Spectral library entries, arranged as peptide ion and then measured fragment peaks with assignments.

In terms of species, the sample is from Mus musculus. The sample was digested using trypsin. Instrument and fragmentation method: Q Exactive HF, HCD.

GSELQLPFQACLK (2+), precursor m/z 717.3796
101.07 (88) = Imm-Q, 102.06 (181) = Imm-E, 110.07 (157), 120.08 (302) = Imm-F, 127.05 (160) = b2-H2O,
129.10 (216) = y1-H2O, 130.09 (108) = y1-NH3, 136.08 (220), 145.06 (120) = b2, 147.11 (221) = y1,
156.08 (51), 171.11 (62), 173.13 (65), 185.17 (56), 186.12 (389),
187.14 (52), 197.13 (52), 199.07 (104) = internal SE-H2O, 199.18 (55), 201.12 (67),
214.12 (258), 217.08 (55) = internal SE, 225.12 (55) = internal EL-H2O, 242.15 (189) = internal LQ, 243.14 (70) = internal EL,
245.13 (55) = internal PF, 256.09 (366) = b3-H2O, 260.20 (55) = y2, 274.10 (268) = b3, 301.33 (273),
327.20 (169), 342.17 (50), 353.18 (75), 359.19 (57) = a4, 363.20 (78) = y3,
369.18 (77) = b4-H2O, 373.19 (106) = internal PFQ, 387.19 (119) = b4, 421.21 (61), 434.24 (121) = y4,
444.22 (78) = internal PFQA, 480.21 (65), 486.27 (56) = internal QLPF, 487.30 (97), 515.25 (50) = b5,
547.23 (69) = internal PFQAC, 562.30 (93) = y5, 660.32 (108) = internal PFQACL, 709.37 (77) = y6, 788.40 (58),
806.42 (999) = y7, 891.45 (56), 892.45 (70), 919.51 (357) = y8, 967.51 (56),
991.51 (87), 992.53 (193), 993.52 (146), 1030.53 (134) = y9-NH3, 1047.57 (199) = y9,
1105.60 (87), 1106.60 (122), 1218.69 (77), 1219.69 (189)
Estimated confidence: very high

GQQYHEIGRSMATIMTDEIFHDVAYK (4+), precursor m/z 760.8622
101.07 (325) = Imm-Q, 102.06 (275) = Imm-E, 104.05 (253) = Imm-M, 110.07 (450) = Imm-H, 120.08 (725) = Imm-F,
129.10 (652) = y1-H2O, 130.09 (501) = y1-NH3, 136.08 (912) = Imm-Y, 147.11 (849) = y1, 169.13 (242),
173.13 (163), 186.09 (351) = b2, 187.14 (241), 228.13 (148), 265.12 (265),
293.11 (146), 301.32 (999), 310.18 (293) = y2, 314.14 (186) = b3, 357.18 (147) = b9 3+,
366.69 (162) = y6 2+, 440.22 (344) = y7 2+, 480.29 (154) = y4, 570.26 (149) = b10-NH3 2+, 595.30 (281) = y5,
658.35 (264), 679.33 (148), 680.32 (180), 690.35 (699), 703.87 (187),
710.59 (164), 721.33 (258) = b19 3+, 730.34 (415) = b13 2+, 732.37 (471) = y6, 733.36 (288),
743.29 (164), 752.37 (215), 756.61 (247) = p-NH3 4+, 756.85 (354) = p-NH3 4+ iso1, 777.88 (254) = b14-H2O 2+,
786.88 (454) = b14 2+, 840.40 (164), 852.41 (231) = b15 2+, 854.40 (278) = b22 3+, 855.06 (303),
855.41 (265) = y22 3+, 866.43 (208), 867.40 (159), 879.43 (591) = y7, 910.45 (224),
911.12 (158), 911.43 (235), 917.15 (192), 953.47 (157), 960.44 (339) = b17 2+,
970.46 (149), 974.49 (180), 992.51 (222) = y8, 1024.96 (594) = b18 2+, 1031.02 (149),
1031.53 (164), 1035.02 (216), 1051.52 (205) = b9-H2O, 1064.54 (201)
Estimated confidence: very high

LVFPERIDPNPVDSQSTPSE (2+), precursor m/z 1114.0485
120.08 (59) = Imm-F, 126.05 (26), 138.05 (69), 157.10 (44) = internal PS-CO, 163.06 (26),
168.07 (43), 185.09 (181) = internal PS, 185.16 (97) = a2, 204.09 (112), 213.16 (149) = b2,
216.10 (28) = internal SQ, 216.40 (32), 216.43 (99), 235.09 (131) = y2, 269.13 (21),
287.14 (22), 301.30 (21), 312.16 (42) = internal PVD, 314.14 (49) = y3-H2O, 332.14 (999) = y3,
360.23 (31) = b3, 433.19 (136) = y4, 484.20 (48), 501.19 (23), 502.21 (21) = y5-H2O,
523.25 (24) = internal PNPVD, 527.25 (36) = internal PVDSQ, 611.31 (36) = internal PERID, 639.84 (23) = b11 2+, 640.82 (31),
697.32 (24), 715.32 (24), 742.43 (40) = b6, 758.38 (29), 800.45 (39),
822.41 (31), 855.51 (39) = b7, 926.43 (21), 934.44 (23) = y17 2+, 967.52 (21),
969.49 (30), 970.53 (250) = b8, 1031.53 (43) = b19-H2O 2+, 1046.47 (41) = y10, 1063.60 (29),
1082.06 (35), 1133.55 (37), 1156.13 (23), 1165.14 (229), 1165.62 (163),
1181.63 (191) = b10, 1257.57 (24) = y12, 1266.67 (28), 1274.64 (44), 1280.63 (22),
1349.74 (32), 1377.76 (79) = b12, 1492.78 (96) = b13, 1707.89 (36) = b15, 1794.90 (22) = b16,
1851.92 (25), 1867.91 (32), 1877.92 (28) = b17-H2O, 1895.96 (60) = b17
Estimated confidence: very high

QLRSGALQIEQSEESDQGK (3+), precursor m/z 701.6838
101.07 (261) = a1, 110.07 (116), 129.10 (768) = y1-H2O, 130.09 (182) = y1-NH3, 147.11 (353) = y1,
204.13 (558) = y2, 216.24 (647), 216.27 (235), 240.13 (160), 244.17 (253),
251.10 (588), 258.15 (141), 279.10 (999), 301.33 (257), 315.16 (190) = y3-NH3,
333.18 (411), 372.23 (105), 373.18 (181), 392.18 (561), 418.74 (153) = b8-H2O 2+,
427.75 (240) = b8 2+, 432.25 (142), 486.26 (131), 506.24 (216), 534.25 (163) = y5,
557.29 (159), 562.78 (272), 596.32 (110) = b6-NH3, 613.35 (192) = b6, 618.31 (323),
644.32 (104), 663.30 (136) = y6, 674.30 (942), 692.85 (164), 693.34 (285),
696.69 (159), 711.35 (100), 726.43 (314) = b7, 729.36 (101), 733.34 (302),
785.40 (211) = b14 2+, 792.34 (116) = y7, 793.35 (135), 811.36 (268), 846.42 (258),
854.48 (487) = b8, 879.37 (320) = y8, 898.39 (646), 917.46 (422), 939.58 (105),
971.47 (110), 990.40 (178) = y9-NH3, 1007.43 (135) = y9, 1011.47 (623), 1030.54 (151),
1070.53 (171), 1096.61 (143) = b10, 1118.46 (102) = y10-H2O, 1124.55 (163), 1136.47 (164) = y10,
1145.57 (328), 1199.57 (150), 1256.56 (112), 1274.61 (261)
Estimated confidence: very high